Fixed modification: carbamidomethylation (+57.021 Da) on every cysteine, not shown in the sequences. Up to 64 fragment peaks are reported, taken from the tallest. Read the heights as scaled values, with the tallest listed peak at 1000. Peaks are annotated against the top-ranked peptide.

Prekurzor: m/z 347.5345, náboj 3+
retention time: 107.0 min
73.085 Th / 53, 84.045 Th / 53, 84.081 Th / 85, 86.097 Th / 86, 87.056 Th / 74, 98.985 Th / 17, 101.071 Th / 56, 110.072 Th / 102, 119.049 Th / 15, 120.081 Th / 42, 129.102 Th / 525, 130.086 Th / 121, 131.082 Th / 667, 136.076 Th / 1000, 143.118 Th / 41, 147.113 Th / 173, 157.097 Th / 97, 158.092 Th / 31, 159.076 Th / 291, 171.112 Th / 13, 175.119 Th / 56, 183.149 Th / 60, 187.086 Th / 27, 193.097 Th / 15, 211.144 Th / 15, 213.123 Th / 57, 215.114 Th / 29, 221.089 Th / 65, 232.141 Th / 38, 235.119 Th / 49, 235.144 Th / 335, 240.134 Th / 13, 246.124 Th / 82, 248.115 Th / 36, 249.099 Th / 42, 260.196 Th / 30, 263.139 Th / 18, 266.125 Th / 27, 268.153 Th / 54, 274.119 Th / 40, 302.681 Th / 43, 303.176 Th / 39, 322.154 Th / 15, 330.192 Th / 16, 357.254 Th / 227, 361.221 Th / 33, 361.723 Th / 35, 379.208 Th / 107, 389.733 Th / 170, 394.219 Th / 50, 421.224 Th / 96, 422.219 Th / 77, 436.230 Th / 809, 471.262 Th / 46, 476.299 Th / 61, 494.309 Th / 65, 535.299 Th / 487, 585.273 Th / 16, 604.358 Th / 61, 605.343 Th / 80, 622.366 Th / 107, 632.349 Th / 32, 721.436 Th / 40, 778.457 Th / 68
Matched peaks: y1 147.11; y2 260.20; y3 357.25; y4 494.31; y5 622.37; y6 721.44; y6^2+ 361.22; y7 778.46; y7^2+ 389.73; y8^2+ 471.26; b2 263.14; y1-H2O 129.10; y1-NH3 130.09; y4-H2O 476.30; y5-NH3 605.34; y5-NH3^2+ 303.18; a2 235.14; immonium Q-NH3 84.05; immonium K-NH3 84.08; immonium L/I 86.10; immonium Q 101.07; immonium H 110.07; immonium Y 136.08
Proposed peptides:
1. VYGVQHPIK (confidence 99%)
Molecular formula: C49H77N13O12 | Monoisotopic mass: 1039.5815 Da | Mass error: +0.2 ppm | Matched intensity: 47% | Bonds covered: 8 of 8 | Species: Helicobacter pylori | Neutral mass: 1039.582 Da

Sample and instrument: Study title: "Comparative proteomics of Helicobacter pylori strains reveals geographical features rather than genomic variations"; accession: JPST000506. Sample details: organism: Helicobacter pylori. Proteins were digested with trypsin.